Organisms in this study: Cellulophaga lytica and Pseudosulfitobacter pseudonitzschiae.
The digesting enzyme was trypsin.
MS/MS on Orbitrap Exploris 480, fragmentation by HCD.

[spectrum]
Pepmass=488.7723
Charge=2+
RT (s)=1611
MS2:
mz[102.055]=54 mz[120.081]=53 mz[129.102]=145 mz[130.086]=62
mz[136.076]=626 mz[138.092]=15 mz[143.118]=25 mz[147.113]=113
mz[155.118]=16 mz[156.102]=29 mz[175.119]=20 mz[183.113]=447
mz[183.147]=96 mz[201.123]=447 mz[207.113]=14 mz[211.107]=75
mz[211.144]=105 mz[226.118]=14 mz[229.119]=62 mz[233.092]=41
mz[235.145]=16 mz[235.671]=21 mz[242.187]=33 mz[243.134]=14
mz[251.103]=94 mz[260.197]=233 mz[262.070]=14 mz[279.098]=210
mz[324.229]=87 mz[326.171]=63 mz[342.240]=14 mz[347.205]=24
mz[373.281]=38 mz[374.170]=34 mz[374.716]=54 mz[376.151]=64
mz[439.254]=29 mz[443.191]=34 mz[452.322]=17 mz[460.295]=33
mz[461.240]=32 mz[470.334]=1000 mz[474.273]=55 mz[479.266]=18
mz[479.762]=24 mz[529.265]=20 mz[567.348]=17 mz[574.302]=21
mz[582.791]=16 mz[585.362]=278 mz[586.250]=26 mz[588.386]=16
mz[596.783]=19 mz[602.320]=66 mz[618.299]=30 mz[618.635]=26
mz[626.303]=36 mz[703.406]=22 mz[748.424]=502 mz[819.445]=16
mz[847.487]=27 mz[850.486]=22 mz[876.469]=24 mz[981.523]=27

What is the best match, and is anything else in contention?
EVYDPILK, 99%

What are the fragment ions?
- 102.06: a1
- 129.10: y1-H2O
- 130.09: y1-NH3
- 136.08: imm Y
- 147.11: y1
- 201.12: a2
- 211.11: b2-H2O
- 211.14: int(PI)
- 229.12: b2
- 235.67: y4++
- 242.19: y2-H2O
- 251.10: int(YD-CO)
- 260.20: y2
- 279.10: int(YD)
- 324.23: int(PIL)
- 326.17: int(DPI)
- 373.28: y3
- 374.17: b3-H2O
- 374.72: y6++
- 376.15: int(YDP)
- 439.25: int(DPIL)
- 452.32: y4-H2O
- 470.33: y4
- 479.76: parent-H2O++
- 567.35: y5-H2O
- 585.36: y5
- 586.25: b5-H2O
- 748.42: y6
- 847.49: y7